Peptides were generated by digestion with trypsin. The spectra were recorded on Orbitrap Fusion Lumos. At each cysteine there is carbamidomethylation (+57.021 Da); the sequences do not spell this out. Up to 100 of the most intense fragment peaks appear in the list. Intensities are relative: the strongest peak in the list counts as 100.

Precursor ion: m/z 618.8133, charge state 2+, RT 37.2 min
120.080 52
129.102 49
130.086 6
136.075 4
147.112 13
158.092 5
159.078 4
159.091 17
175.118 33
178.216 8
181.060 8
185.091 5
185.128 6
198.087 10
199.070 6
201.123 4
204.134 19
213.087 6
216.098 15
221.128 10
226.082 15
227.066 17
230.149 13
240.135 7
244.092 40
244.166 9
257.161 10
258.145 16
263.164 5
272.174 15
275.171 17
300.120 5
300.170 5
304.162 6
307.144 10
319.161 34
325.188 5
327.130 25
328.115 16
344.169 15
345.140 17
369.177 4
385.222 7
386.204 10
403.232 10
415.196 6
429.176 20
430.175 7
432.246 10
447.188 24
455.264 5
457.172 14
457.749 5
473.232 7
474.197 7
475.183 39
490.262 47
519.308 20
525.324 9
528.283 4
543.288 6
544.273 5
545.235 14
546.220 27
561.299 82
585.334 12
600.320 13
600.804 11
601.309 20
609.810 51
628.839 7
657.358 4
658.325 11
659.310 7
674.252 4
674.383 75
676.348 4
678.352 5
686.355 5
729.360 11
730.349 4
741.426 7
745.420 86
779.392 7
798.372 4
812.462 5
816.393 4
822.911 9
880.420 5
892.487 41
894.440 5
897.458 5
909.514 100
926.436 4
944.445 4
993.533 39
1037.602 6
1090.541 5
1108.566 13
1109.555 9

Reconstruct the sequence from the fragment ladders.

Precursor m/z = 618.8133, charge = 2+, neutral mass = 1235.612 Da.

Starting from water plus a proton (19.018), the y series reads from the C-terminus:
y1 147.112: +128.094 = K
y2 275.171: +128.059 = Q
y3 403.232: +128.061 = Q
y4 490.262: +87.030 = S
y5 561.299: +71.037 = A
y6 674.383: +113.084 = L/I
y7 745.420: +71.037 = A
y8 892.487: +147.067 = F
y9 993.533: +101.046 = T
y10 1108.566: +115.033 = D
From the final y ion to the full peptide (MH+): 128.05 = Q

b ladder from the N-terminus, baseline proton = 1.007:
b2 244.092: +243.085 = possibly D + Q, or E + N, or G + W (order not shown)
b3 345.140: +101.048 = T

With a calculated mass of 1235.615 Da, QDTFALASQQK is the matched peptide. Telling L from I takes more than these masses.

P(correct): 0.99
Peaks accounted for:
745.42  y7
561.30  y5
674.38  y6
120.08  F immonium
609.81  precursor-H2O 2+
129.10  y1-H2O
490.26  y4
892.49  y8
244.09  b2
475.18  b4-NH3
993.53  y9
546.22  b5-NH3
327.13  b3-H2O
227.07  b2-NH3
275.17  y2
345.14  b3
258.15  y2-NH3
328.12  b3-NH3
216.10  a2
226.08  b2-H2O
545.24  b5-H2O
1108.57  y10
147.11  y1
658.33  b6-H2O
729.36  b7-H2O
403.23  y3
257.16  y2-H2O
386.20  y3-NH3
473.23  y4-NH3
385.22  y3-H2O
474.20  b4-H2O
130.09  y1-NH3
415.20  int(ASQQ)
185.13  int(AL)
543.29  y5-H2O
544.27  y5-NH3
816.39  b8-H2O
657.36  y6-NH3
159.08  int(AS)
944.45  b9-H2O